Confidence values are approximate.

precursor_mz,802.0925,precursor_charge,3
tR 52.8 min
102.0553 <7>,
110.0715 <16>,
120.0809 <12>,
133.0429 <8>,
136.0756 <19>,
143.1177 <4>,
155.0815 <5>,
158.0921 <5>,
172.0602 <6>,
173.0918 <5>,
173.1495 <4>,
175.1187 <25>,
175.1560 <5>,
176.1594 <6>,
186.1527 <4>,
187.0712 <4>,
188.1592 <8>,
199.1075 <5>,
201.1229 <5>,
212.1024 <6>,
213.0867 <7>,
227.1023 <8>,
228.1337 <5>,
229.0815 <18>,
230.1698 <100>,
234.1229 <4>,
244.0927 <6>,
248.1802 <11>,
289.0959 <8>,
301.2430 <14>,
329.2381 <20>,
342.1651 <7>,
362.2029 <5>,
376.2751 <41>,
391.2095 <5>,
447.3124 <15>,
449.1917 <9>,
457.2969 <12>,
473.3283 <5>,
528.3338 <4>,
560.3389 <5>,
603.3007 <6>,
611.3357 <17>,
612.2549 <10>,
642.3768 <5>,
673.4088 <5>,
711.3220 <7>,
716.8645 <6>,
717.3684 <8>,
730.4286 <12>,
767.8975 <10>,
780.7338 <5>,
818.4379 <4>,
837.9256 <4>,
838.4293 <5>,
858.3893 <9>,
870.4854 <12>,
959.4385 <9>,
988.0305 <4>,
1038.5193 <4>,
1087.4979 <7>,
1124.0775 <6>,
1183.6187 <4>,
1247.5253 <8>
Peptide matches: not identified

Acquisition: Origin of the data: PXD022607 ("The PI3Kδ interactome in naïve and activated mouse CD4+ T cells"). Organism: Mus musculus. The sample: material: CD4+ T cell blasts; extract: streptavidin affinity purification; mixed: p110δ-AviTag vs control pull-down, unstimulated vs TCR-stimulated. enzyme=trypsin. Instrument: Q Exactive Plus, HCD.